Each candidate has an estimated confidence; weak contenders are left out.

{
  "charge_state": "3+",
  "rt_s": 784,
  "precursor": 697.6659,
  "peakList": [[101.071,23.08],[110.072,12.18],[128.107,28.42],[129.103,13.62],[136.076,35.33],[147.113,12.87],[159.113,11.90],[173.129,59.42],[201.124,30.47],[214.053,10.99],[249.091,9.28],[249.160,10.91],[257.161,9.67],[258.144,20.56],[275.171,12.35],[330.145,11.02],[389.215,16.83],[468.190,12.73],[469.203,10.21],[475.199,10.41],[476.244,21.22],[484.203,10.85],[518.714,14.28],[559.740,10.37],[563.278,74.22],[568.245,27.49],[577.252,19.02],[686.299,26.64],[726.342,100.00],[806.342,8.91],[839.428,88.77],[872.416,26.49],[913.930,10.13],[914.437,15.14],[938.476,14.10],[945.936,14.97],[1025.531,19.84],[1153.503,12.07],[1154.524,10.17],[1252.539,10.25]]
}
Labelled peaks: [(147.113, "y1"), (275.171, "y2"), (389.215, "y3"), (476.244, "y4"), (563.278, "y5"), (726.342, "y6"), (839.428, "y7"), (1025.531, "y9"), (945.936, "y16++"), (201.124, "b2"), (1153.503, "b10"), (577.252, "b10++"), (129.103, "y1-H2O"), (257.161, "y2-H2O"), (258.144, "y2-NH3"), (568.245, "b10-H2O++"), (173.129, "a2"), (101.071, "Q immonium"), (136.076, "Y immonium")]
Peptide matches:
  VTMSC(cam)K(cam)SSQSVLYSSNQK, 45%
  VTM(cam)SC(cam)KSSQSVLYSSNQK, 25%
  none of these, 30%
Neutral mass: 2089.976 Da

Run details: The peptides result from digestion with trypsin. Instrument: Q Exactive HF; fragmentation: HCD.